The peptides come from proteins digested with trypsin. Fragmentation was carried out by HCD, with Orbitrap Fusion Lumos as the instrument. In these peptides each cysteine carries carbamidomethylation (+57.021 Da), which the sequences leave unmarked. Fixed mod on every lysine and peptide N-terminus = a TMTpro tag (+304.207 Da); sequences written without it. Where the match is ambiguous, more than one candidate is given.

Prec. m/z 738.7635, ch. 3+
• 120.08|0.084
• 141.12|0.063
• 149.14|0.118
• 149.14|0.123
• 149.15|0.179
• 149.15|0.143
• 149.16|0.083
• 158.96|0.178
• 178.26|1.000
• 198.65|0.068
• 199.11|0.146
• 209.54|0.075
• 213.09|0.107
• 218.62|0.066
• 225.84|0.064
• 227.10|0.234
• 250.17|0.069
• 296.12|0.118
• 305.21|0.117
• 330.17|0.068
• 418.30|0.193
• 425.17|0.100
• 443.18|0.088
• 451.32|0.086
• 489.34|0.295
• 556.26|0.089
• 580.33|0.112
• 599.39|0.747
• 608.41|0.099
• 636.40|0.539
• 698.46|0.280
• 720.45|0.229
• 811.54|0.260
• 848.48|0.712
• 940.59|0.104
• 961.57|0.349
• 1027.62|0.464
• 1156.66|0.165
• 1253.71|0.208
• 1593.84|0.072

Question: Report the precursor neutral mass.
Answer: Evaluating 3 × (m/z − 1.00728) gives 2213.269 Da.

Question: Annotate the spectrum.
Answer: 599.39 is y5; 698.46 is y6; 811.54 is y7; 940.59 is y8; 1027.62 is y9; 1156.66 is y10; 1253.71 is y11; 418.30 is b1; 489.34 is b2; 636.40 is b3; 848.48 is b5; 961.57 is b6; 608.41 is a3; 199.11 is PE-CO internal; 213.09 is PD internal; 227.10 is PE internal; 330.17 is SEL internal; 443.18 is PESE internal; 556.26 is PESEL internal; 120.08 is imm F; 305.21 is tag ion

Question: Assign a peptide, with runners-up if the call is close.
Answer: LAFPDLPESELVPLITR (99%)

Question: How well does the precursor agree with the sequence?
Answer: The theoretical m/z is 738.7617, which gives an error of +2.5 ppm.